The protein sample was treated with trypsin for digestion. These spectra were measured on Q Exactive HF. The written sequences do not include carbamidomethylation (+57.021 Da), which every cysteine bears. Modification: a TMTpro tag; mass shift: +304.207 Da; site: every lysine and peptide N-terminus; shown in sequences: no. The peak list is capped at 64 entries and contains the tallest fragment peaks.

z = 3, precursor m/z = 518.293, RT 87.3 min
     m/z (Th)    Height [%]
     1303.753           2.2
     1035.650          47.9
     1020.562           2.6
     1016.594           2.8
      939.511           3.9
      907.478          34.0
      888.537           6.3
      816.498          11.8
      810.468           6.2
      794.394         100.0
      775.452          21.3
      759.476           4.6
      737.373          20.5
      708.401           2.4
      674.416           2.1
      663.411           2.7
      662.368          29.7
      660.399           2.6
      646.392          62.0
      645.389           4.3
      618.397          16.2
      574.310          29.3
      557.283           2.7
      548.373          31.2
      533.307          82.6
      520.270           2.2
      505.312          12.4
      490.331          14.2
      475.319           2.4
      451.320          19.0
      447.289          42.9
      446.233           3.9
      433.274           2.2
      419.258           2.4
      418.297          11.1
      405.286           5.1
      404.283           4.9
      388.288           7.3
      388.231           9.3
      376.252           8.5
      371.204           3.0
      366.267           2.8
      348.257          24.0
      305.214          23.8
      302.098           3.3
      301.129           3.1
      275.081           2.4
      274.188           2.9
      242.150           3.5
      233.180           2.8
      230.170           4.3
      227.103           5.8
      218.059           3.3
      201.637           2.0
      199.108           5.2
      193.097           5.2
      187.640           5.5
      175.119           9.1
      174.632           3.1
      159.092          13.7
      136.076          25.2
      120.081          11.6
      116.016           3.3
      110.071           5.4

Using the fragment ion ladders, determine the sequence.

With a charge of 3+, the precursor at m/z 518.293 amounts to 1551.857 Da as a neutral molecule.

y ladder (C-terminus first), start = water + proton (19.018):
y1 175.119: +156.101 = R
y2 274.188: +99.069 = V
y3 388.231: +114.043 = N
y4 574.310: +186.079 = W
y5 737.373: +163.063 = Y
y6 794.394: +57.021 = G
y7 907.478: +113.084 = L/I
y8 1020.562: +113.084 = L/I
Difference between MH+ and the last y ion: 532.30 = a gap (could be D + L/I, or E + V, or M + P, or N + N, after taking off the terminal +304.21, in either order)

b ions in order from the N-terminus, measured from a proton (1.007):
b2 533.307: +532.300 = a gap (could be D + L/I, or E + V, or M + P, or N + N, after taking off the terminal +304.21, in either order)
b3 646.392: +113.085 = L/I
b4 759.476: +113.084 = L/I
b5 816.498: +57.022 = G

Putting the steps together: [532.300 Da]LLGYWNVR. This is not a full sequence. L is written for L/I.

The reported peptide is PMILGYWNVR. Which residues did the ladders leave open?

The gap of 532.300 is [TMTpro]-PM, calculated 532.300.
Whole peptide: calculated 1551.856 Da, measured 1551.857.

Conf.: confident
Peak assignments: 136.076 is Y immonium | 159.092 is W immonium | 175.119 is y1 | 274.188 is y2 | 301.129 is internal WN | 305.214 is whole tag | 371.204 is y3-NH3 | 388.231 is y3 | 505.312 is a2 | 533.307 is b2 | 557.283 is y4-NH3 | 574.310 is y4 | 618.397 is a3 | 646.392 is b3 | 737.373 is y5 | 759.476 is b4 | 794.394 is y6 | 816.498 is b5 | 907.478 is y7 | 1020.562 is y8